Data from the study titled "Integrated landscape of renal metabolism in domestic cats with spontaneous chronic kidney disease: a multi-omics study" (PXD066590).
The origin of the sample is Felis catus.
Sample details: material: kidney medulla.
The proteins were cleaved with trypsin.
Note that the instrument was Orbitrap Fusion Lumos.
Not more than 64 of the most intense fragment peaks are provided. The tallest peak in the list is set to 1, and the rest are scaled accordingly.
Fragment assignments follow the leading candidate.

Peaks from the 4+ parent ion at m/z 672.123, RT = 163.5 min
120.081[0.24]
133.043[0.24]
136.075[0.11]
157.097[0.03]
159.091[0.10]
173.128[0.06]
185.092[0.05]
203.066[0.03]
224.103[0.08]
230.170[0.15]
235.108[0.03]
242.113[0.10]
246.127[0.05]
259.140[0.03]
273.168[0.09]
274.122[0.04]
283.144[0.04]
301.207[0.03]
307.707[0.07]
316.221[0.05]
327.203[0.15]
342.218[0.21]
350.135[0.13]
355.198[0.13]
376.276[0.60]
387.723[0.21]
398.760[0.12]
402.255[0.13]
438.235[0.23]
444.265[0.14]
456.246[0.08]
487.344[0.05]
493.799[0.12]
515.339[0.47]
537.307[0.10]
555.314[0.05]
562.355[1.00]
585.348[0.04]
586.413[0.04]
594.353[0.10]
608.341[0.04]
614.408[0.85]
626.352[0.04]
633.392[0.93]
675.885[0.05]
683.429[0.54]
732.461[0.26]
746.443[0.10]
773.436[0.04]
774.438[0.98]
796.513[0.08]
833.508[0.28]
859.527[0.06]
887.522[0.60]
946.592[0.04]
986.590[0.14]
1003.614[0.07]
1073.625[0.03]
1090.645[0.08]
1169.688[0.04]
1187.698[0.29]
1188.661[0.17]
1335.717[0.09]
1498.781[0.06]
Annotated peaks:
376.276	y1 +K(+229.16)
562.355	y2 +W
633.392	y3 +A
732.461	y4 +V
833.508	y5 +T
946.592	y6 +L
1003.614	y7 +G
1090.645	y8 +S
1187.698	y9 +P
594.353	y9++
675.885	y10++ +Y
301.207	b1 +(+229.16)-A
402.255	b2 +T
515.339	b3 +L
614.408	b4 +V
774.438	b5 +C(+57.02)
887.522	b6 +L
986.590	b7 +V
1073.625	b8 +S
1335.717	b10 +DF
1498.781	b11 +Y
273.168	y2-NH3++
493.799	y7-NH3++
1169.688	y9-H2O
585.348	y9-H2O++
487.344	a3
586.413	a4
746.443	a5
859.527	a6
157.097	internal-PS-CO
185.092	internal-PS
203.066	internal-SD
224.103	internal-PSG-H2O
242.113	internal-PSG
246.127	internal-C(+57.02)L-CO
274.122	internal-C(+57.02)L
350.135	internal-SDF
355.198	internal-PSGL
456.246	internal-PSGLT
555.314	internal-PSGLTV
120.081	F immonium
133.043	C(cam) immonium
136.075	Y immonium
159.091	W immonium
230.170	intact tag
Top candidate: (+229.16)-ATLVC(+57.02)LVSDFYPSGLTVAWK(+229.16) - 99%
Mods: a TMT 6/10/11-plex tag on the N-terminus, carbamidomethylation on C5 and a TMT 6/10/11-plex tag on K20
Chemical formula: C120[13C]8H199N25[15N]2O33S
Share of listed intensity explained: 80%
Bond coverage: 18 of 19
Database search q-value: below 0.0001
Residues the ladder does not order: D9-F10